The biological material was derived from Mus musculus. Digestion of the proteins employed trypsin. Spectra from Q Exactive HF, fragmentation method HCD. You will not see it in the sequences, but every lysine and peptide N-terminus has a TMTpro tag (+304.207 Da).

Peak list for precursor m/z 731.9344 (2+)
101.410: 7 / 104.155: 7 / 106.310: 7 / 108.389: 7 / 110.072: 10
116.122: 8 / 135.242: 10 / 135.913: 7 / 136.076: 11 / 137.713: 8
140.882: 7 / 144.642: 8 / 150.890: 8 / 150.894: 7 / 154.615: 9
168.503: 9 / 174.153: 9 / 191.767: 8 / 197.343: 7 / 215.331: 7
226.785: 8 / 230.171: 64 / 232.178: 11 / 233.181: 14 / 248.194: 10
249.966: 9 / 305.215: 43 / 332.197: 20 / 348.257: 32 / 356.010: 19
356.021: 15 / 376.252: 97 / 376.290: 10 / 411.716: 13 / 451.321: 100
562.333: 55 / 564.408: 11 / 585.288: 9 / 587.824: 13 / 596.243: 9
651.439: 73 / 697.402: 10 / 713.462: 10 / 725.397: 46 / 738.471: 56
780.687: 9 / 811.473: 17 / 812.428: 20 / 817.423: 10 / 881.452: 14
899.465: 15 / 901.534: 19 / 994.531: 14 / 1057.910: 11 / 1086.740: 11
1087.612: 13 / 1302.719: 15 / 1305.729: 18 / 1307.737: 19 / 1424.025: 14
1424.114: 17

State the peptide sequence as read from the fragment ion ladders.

For precursor m/z 731.9344 and charge 2+: neutral mass 1461.854 Da.

From the C-terminus, the y series, with water plus one proton (19.018) as its origin:
y1 451.321: +432.303 = K(+304.21)
y2 564.408: +113.087 = L/I
y3 651.439: +87.031 = S
y4 738.471: +87.032 = S
y5 901.534: +163.063 = Y
y6 1087.612: +186.078 = W
Last y ion to MH+: 375.25 = A with the terminal +304.21

b ions, from the N-terminus, starting at a proton (1.007):
b1 376.252: +375.245 = A with the terminal +304.21
b2 562.333: +186.081 = W
b3 725.397: +163.064 = Y
b4 812.428: +87.031 = S
b5 899.465: +87.037 = S
Remaining mass between the last b ion and MH+ - H2O: 545.39 = maybe K(+304.21) + L/I; order not shown

AWYSSIK is the matched peptide, and its calculated mass is 1461.848 Da. These steps cannot tell L from I.

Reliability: 0.99
Fragment assignments: [(451.321, "y1"), (564.408, "y2"), (651.439, "y3"), (738.471, "y4"), (901.534, "y5"), (1087.612, "y6"), (376.252, "b1"), (562.333, "b2"), (725.397, "b3"), (812.428, "b4"), (899.465, "b5"), (881.452, "b5-H2O"), (994.531, "b6-H2O"), (348.257, "a1"), (697.402, "a3"), (136.076, "immonium Y"), (305.215, "whole tag")]